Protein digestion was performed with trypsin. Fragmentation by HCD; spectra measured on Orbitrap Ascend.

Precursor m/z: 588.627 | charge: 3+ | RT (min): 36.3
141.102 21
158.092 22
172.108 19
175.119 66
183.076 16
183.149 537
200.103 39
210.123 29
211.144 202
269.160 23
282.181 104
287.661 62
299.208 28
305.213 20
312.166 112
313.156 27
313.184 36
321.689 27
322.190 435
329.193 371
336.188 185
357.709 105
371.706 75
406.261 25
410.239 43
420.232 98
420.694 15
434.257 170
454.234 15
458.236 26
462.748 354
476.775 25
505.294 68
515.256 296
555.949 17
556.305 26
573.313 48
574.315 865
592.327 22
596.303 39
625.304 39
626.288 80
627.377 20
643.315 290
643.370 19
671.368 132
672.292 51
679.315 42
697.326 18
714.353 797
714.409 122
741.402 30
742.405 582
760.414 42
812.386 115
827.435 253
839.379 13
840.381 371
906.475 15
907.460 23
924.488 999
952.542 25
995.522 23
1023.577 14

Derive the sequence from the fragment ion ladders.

Precursor at m/z 588.627 and 3+, hence neutral mass 1762.859 Da.

y-ion ladder, read starting at the C-terminus, from H2O plus a proton (19.018):
y1 175.119: +156.101 = R
y3 329.193: +154.074 = a gap, perhaps G + P
y4 458.236: +129.043 = E
y5 515.256: +57.020 = G
y6 643.315: +128.059 = Q
y7 714.353: +71.038 = A
y8 827.435: +113.082 = L/I
y9 924.488: +97.053 = P
y10 995.522: +71.034 = A
The last y ion falls 768.34 short of MH+, which corresponds to residues not identified by this step

The b ladder begins at 1.007 (a proton) and is read from the N-terminus:
b1 434.257: +433.250 = E with the terminal +304.21
b2 505.294: +71.037 = A
b3 672.292: +166.998 = S(+79.97)
b5 840.381: +168.089 = a gap, perhaps A + P

The complement of y 995.522 lies 97.06 from b 672.292: P

Sequence with mass gaps: (+304.21)-EAS(+79.97)PAPLAQGE{154.074}R. L stands for leucine or isoleucine, which have the same mass.

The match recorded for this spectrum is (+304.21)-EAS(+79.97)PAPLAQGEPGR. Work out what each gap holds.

154.074 Da is PG, whose residues add up to 154.074.
The peptide's calculated mass is 1762.858 Da.

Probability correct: 0.99
Peaks accounted for: 158.09 -> y1-NH3, 172.11 -> AQ-CO internal, 175.12 -> y1, 183.15 -> PL-CO internal, 200.10 -> AQ internal, 211.14 -> PL internal, 282.18 -> APL internal, 305.21 -> intact tag, 312.17 -> y3-NH3, 313.16 -> y6-H2O²⁺, 313.18 -> LAQ internal, 329.19 -> y3, 406.26 -> a1, 410.24 -> PLAQ internal, 434.26 -> b1, 454.23 -> y9-NH3²⁺, 458.24 -> y4, 462.75 -> y9²⁺, 505.29 -> b2, 515.26 -> y5, 574.32 -> b3-H3PO4, 596.30 -> PLAQGE internal, 625.30 -> y6-H2O, 626.29 -> y6-NH3, 643.32 -> y6, 671.37 -> b4-H3PO4, 672.29 -> b3, 697.33 -> y7-NH3, 714.35 -> y7, 742.41 -> b5-H3PO4, 812.39 -> a5, 827.44 -> y8, 840.38 -> b5, 906.48 -> y9-H2O, 907.46 -> y9-NH3, 924.49 -> y9, 952.54 -> b7-H3PO4, 995.52 -> y10, 1023.58 -> b8-H3PO4